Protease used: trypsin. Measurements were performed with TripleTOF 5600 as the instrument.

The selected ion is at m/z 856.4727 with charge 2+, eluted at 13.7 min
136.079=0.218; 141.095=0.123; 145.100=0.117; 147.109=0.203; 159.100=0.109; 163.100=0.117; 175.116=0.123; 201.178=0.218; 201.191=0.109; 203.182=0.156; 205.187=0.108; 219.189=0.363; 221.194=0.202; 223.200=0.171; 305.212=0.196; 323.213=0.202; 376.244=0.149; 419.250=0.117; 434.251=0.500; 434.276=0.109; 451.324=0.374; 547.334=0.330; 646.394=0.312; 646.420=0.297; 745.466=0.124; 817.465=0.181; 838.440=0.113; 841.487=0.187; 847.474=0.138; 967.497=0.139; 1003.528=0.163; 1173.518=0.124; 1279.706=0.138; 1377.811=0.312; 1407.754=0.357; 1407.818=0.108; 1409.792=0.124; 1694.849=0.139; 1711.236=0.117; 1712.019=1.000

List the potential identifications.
{"(+304.21)-EIVVEEEEK(+304.21)": 0.90}

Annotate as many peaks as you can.
305.212 -> intact tag, 434.251 -> b1, 451.324 -> y1, 547.334 -> b2, 646.420 -> b3, 745.466 -> b4, 838.440 -> y4, 847.474 -> prec-H2O 2+, 967.497 -> y5

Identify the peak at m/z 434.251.
The ion b1 gives the peak at m/z 434.251; it corresponds to the first residue (E), charge 1+.

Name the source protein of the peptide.
Plasma membrane-associated cation-binding protein (Ahy_B04g070361, A0A444ZGE9), residues 155 to 163.

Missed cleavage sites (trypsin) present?
None.